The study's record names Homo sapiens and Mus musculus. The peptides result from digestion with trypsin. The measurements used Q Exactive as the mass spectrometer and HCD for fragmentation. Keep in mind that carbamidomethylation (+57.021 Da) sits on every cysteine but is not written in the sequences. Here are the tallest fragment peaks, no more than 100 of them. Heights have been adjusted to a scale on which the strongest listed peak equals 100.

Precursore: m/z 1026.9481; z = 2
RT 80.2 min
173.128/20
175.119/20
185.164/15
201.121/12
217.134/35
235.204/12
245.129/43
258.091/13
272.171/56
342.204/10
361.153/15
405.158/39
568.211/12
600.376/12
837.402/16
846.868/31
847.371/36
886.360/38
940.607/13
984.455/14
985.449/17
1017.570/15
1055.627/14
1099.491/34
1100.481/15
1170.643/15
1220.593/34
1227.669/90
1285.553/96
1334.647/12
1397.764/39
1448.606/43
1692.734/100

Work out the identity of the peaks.
1692.734: y13
1285.553: y10
272.171: y2
1448.606: y11
245.129: int(PF)
405.158: int(CPF)
847.371: y13++ 13C
217.134: int(PF-CO)
1099.491: y8
846.868: y13++
173.128: a2
175.119: y1
837.402: y6
361.153: b3
984.455: y7
258.091: int(CP)
201.121: b2

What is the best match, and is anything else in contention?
{"SLCPFYGEDFYCEIPR": "99%"}

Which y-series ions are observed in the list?
y1, y2, y6, y7, y8, y10, y11 and y13.

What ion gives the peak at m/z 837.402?
Identity of m/z 837.402: y6 - the last 6 residues (YCEIPR), charge 1+.

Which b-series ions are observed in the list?
b2 and b3.

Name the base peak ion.
m/z 1692.734 is y13: the last 13 residues (PFYGEDFYCEIPR), charge 1+.